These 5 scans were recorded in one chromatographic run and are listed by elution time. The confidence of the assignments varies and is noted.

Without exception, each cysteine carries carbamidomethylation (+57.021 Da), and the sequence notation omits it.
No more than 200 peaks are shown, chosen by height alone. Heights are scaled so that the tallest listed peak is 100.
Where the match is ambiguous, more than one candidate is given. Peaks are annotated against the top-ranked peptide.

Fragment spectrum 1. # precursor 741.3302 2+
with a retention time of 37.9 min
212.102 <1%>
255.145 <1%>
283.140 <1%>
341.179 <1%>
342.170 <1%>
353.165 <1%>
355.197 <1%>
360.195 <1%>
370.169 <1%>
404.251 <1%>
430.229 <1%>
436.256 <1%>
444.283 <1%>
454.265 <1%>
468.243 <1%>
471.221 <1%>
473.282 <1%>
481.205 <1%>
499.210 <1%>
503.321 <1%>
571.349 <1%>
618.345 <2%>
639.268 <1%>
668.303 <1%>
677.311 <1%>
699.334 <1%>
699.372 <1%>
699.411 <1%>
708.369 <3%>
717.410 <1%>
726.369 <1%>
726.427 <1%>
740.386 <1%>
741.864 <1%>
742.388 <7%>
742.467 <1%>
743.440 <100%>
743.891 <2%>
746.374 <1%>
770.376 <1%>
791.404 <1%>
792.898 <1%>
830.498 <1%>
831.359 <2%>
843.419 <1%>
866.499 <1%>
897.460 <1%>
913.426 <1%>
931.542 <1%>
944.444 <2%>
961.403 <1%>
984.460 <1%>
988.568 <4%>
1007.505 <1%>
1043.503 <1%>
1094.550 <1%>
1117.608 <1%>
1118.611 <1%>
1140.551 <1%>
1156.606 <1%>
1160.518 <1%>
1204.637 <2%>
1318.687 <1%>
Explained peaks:
668.303: y(6)
831.359: y(7) +Y
944.444: y(8) +L
1160.518: y(10) +SE
Best candidate: YGTSELYSGSFDR (low)

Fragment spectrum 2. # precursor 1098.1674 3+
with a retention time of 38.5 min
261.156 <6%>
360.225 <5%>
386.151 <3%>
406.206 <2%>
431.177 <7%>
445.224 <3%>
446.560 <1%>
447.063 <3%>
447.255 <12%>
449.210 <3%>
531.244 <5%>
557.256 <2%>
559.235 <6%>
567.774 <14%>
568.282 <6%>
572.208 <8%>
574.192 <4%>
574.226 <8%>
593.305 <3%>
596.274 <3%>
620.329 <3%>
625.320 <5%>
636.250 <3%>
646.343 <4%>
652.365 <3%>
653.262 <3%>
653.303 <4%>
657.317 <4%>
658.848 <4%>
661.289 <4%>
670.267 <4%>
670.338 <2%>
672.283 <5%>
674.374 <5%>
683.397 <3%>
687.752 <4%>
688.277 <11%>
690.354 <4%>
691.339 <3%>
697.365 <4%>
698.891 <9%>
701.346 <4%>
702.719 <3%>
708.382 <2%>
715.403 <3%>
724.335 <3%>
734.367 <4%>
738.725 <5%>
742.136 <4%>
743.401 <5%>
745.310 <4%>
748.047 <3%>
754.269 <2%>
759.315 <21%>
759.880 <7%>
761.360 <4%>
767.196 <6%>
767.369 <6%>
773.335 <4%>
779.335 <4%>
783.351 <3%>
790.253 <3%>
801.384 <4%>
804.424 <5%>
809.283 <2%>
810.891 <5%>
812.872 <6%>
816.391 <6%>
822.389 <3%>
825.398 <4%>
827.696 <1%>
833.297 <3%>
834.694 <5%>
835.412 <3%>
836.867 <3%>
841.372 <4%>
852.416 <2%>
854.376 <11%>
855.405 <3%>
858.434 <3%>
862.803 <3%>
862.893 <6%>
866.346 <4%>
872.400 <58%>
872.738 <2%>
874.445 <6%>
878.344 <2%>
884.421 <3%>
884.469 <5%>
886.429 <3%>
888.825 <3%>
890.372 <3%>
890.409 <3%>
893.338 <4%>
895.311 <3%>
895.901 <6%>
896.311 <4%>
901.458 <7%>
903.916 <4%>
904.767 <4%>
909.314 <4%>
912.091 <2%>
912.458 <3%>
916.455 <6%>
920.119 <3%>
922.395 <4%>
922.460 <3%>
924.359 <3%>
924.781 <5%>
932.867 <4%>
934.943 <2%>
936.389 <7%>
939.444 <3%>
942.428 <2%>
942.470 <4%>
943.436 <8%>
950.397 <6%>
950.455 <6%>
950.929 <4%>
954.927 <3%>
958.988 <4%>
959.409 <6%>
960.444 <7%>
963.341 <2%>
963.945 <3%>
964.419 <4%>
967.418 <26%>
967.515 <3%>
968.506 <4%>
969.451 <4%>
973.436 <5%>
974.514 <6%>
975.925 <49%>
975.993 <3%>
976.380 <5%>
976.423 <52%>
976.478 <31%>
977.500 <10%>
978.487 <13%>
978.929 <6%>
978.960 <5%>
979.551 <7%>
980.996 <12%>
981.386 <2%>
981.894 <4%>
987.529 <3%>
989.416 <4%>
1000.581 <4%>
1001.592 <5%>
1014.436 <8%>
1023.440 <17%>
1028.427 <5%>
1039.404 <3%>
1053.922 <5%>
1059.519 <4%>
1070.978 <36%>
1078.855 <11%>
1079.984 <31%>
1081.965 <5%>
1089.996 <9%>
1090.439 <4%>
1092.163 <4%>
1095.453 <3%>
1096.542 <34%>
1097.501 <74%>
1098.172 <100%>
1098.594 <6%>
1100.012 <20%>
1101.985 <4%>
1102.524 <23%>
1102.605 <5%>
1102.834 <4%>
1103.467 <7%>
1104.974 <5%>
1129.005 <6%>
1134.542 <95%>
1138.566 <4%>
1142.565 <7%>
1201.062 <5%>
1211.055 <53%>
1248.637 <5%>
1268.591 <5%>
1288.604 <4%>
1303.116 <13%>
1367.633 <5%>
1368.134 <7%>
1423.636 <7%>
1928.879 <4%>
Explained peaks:
261.156: y(2) +NK
360.225: y(3) +V
447.255: y(4) +S
950.455: y(8)
1134.542: y(10) +PS
567.774: y(10)++
1211.055: y(22)++
1303.116: y(24)++ +AL
1367.633: y(25)++ +E
431.177: b(4)
559.235: b(5) +Q
688.277: b(6) +E
759.315: b(7) +A
872.400: b(8) +L
969.451: b(9) +P
1023.440: b(19)++
1079.984: b(20)++ +L
1423.636: b(26)++
670.267: b(6)-H2O
1014.436: b(19)-H2O++
1070.978: b(20)-H2O++
531.244: a(5)
1092.163: precursor-H2O+++
1098.172: precursor+++
657.317: int PSETNK
1368.134: y(25)++ isotope
Best candidate: SDVEQEALPSETNKDDEGTLPSM(ox)ENLSVNK (fairly high)
Elemental formula: C134H218N36O58S
Precursor error: -4.0 ppm
Order taken from the database: S1-E4, S10-T19, P21-S22, M23-L26, N29-K30

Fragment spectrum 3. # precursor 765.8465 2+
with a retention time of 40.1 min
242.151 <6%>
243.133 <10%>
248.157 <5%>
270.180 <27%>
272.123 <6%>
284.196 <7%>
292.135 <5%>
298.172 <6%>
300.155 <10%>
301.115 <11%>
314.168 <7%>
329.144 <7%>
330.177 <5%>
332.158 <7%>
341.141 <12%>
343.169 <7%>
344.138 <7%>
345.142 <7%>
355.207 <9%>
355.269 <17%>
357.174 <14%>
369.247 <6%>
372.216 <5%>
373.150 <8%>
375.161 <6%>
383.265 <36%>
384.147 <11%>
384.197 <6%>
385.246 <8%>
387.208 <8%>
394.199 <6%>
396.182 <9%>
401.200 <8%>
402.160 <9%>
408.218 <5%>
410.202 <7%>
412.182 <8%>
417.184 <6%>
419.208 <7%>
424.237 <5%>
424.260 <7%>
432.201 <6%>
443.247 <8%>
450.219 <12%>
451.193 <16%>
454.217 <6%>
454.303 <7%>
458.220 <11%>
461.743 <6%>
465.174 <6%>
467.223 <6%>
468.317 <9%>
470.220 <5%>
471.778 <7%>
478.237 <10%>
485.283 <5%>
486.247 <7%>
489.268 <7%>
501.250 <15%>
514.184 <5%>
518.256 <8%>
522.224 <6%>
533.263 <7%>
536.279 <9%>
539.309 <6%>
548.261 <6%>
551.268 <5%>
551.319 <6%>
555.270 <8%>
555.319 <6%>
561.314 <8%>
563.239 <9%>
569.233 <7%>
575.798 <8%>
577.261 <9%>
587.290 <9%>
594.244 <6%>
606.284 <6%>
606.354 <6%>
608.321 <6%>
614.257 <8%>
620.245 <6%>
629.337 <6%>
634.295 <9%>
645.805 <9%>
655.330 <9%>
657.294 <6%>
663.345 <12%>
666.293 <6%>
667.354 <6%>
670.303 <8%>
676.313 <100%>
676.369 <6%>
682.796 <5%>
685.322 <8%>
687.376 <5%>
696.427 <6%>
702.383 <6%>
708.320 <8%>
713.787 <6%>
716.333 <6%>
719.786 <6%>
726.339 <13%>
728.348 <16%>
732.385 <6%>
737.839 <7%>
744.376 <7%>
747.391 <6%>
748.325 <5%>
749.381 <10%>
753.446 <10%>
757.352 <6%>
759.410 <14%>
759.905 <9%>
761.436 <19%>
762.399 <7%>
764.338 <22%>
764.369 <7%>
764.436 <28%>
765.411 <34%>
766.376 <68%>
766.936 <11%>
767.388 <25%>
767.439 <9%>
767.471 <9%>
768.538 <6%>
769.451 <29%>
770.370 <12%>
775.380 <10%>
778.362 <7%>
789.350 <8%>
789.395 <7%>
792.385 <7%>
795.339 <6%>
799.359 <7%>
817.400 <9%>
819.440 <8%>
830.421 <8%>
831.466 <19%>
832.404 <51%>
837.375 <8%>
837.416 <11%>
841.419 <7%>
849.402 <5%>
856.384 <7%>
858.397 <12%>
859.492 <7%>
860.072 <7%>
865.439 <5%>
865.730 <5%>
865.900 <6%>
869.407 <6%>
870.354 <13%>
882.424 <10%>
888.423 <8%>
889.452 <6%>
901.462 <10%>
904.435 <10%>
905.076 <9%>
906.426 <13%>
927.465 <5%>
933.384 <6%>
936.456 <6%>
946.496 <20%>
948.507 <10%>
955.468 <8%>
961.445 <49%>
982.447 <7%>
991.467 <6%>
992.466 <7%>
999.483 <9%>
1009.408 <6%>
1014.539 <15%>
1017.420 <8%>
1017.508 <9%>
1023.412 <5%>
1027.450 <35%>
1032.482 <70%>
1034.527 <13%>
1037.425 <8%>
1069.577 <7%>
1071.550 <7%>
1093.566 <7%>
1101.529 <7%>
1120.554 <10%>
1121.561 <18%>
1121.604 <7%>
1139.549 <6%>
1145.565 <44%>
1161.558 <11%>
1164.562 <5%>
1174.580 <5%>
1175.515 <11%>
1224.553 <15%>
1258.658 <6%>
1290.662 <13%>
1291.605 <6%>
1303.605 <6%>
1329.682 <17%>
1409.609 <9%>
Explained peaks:
451.193: y(3) +EM(ox)R
614.257: y(4) +Y
856.384: y(6) +EL
1027.450: y(8) +GN
243.133: b(2) +LE
357.174: b(3) +N
663.345: y(5)-CH4SO
792.385: y(6)-CH4SO
906.426: y(7)-CH4SO
1224.553: y(10)-CH4SO
657.294: b(6)-H2O
Best candidate: LENFGNELYEM(ox)R (fairly high)
Elemental formula: C66H99N17O23S
Precursor error: -2.3 ppm
Order taken from the database: L1-E2, G5-N6, E7-L8, E10-R12
Looks chimeric with: SEQLAGTVQFYER, 2+, precursor 764.37. Ions: b(4) 458.220, y(3) 467.223, y(6) 841.419, y(8) 999.483

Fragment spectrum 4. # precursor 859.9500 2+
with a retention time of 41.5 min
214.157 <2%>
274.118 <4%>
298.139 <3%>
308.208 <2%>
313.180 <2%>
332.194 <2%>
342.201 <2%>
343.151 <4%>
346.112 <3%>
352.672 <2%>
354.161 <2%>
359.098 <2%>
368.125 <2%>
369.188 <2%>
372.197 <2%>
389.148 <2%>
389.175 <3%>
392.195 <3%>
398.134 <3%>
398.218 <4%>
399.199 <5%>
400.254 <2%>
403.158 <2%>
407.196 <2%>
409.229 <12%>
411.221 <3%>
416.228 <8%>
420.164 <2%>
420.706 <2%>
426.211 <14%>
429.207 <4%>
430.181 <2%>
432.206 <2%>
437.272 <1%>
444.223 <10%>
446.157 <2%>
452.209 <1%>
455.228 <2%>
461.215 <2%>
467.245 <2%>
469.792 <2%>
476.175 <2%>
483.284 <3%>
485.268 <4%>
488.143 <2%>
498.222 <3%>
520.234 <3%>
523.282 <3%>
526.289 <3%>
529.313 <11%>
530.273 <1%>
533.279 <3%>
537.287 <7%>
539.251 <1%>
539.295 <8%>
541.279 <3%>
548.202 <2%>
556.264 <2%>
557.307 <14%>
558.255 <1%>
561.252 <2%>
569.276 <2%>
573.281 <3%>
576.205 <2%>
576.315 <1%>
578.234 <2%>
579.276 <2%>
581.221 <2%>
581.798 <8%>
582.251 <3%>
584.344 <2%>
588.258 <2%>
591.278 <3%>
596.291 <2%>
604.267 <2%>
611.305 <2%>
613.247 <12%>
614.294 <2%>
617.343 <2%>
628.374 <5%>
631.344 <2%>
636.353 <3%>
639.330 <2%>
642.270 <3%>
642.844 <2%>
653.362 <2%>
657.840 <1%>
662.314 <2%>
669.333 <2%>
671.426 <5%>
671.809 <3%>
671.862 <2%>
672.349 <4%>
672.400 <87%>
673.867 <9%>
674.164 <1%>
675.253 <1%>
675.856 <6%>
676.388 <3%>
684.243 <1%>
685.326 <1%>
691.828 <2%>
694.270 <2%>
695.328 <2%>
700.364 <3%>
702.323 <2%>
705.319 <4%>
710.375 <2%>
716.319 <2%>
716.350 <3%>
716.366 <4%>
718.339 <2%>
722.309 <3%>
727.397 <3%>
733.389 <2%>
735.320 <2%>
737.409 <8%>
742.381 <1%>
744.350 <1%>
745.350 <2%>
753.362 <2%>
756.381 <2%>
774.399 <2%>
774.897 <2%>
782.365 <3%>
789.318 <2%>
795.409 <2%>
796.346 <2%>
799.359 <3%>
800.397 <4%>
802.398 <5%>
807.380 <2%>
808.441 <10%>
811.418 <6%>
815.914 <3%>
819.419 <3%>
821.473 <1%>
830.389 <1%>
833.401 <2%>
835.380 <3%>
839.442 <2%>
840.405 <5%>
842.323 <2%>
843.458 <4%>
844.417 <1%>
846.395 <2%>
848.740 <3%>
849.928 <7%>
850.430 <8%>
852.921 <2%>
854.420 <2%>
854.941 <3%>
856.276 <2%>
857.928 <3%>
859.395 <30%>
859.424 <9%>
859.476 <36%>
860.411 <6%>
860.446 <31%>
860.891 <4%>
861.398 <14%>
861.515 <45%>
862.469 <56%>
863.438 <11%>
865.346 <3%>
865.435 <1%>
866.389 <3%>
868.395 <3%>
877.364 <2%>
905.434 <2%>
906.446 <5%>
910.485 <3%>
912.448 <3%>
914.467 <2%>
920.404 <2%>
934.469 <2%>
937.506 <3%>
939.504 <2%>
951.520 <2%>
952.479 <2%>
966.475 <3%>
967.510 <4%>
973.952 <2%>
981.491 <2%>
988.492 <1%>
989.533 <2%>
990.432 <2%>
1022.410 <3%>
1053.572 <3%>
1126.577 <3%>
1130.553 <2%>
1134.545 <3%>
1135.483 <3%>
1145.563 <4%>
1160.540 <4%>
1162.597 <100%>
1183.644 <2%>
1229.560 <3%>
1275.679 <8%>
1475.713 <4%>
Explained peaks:
409.229: y(3) +PHR
537.287: y(4) +Q
636.353: y(5) +V
737.409: y(6) +T
808.441: y(7) +A
533.279: y(9)++ +EQ
1162.597: y(10) +P
581.798: y(10)++
1275.679: y(11) +L
444.223: b(4)
557.307: b(5) +L
1145.563: y(10)-NH3
573.281: y(10)-NH3++
426.211: b(4)-H2O
539.295: b(5)-H2O
416.228: a(4)
529.313: a(5)
Best candidate: GLSWLPEQATVQPHR (high)
Elemental formula: C77H119N23O22
Precursor error: -2.6 ppm
Order taken from the database: G1-W4, E7-Q8, P13-R15

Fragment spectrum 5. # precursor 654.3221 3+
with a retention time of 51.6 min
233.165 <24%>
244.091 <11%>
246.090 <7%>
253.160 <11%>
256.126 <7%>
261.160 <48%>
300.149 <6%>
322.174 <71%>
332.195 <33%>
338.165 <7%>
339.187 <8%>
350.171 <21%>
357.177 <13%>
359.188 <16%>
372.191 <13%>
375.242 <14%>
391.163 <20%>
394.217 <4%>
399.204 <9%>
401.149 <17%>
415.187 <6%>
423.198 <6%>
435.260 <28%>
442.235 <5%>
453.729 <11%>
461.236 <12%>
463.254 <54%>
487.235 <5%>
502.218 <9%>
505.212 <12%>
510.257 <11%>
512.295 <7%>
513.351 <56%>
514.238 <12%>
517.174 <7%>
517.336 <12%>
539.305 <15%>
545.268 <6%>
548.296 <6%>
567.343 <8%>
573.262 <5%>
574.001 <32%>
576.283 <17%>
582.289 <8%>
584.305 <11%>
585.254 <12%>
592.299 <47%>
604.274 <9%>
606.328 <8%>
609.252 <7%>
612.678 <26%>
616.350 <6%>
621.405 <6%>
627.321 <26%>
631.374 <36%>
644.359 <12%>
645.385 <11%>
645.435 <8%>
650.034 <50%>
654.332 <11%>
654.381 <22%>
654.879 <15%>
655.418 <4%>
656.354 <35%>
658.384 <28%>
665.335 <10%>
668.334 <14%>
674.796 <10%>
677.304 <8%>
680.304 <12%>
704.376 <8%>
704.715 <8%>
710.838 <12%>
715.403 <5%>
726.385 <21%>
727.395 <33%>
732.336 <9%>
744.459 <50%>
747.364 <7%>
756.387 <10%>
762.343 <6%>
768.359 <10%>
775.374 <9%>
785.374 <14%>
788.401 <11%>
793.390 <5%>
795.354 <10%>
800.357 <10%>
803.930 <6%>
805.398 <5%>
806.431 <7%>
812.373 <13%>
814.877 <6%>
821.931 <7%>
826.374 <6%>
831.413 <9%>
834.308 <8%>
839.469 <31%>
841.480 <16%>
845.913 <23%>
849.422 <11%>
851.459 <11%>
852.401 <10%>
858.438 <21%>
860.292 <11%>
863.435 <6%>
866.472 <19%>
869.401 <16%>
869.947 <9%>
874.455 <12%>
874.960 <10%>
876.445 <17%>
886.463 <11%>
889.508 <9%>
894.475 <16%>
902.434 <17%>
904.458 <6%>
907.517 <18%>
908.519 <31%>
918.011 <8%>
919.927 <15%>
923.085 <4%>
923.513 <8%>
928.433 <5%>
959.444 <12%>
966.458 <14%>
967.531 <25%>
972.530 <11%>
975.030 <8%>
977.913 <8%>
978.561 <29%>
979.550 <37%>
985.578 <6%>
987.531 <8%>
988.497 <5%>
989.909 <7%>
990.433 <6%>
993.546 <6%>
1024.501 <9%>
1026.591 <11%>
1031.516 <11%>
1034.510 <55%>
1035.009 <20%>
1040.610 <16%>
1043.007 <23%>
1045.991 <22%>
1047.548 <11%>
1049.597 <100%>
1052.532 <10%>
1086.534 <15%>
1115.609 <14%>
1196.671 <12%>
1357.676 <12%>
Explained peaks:
399.204: y(3) +SHR
514.238: y(4) +D
627.321: y(5) +L
726.385: y(6) +V
839.469: y(7) +L
967.531: y(8) +Q
1357.676: y(11) +ENF
858.438: y(15)++
246.090: b(2) +NM
505.212: b(5) +STA
604.274: b(6) +V
849.422: y(15)-H2O++
576.283: a(6)
Best candidate: NMSTAVENFQLVLDSHR (fairly high)
Elemental formula: C83H133N25O28S
Precursor error: -1.4 ppm
Order taken from the database: N1-M2, S3-A5, E7-F9, S15-R17

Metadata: This one is from Arabidopsis thaliana. Sample details: extract: IgG bead affinity purification, in-gel tryptic digest. The digesting enzyme was trypsin. Acquisition instrument: maXis.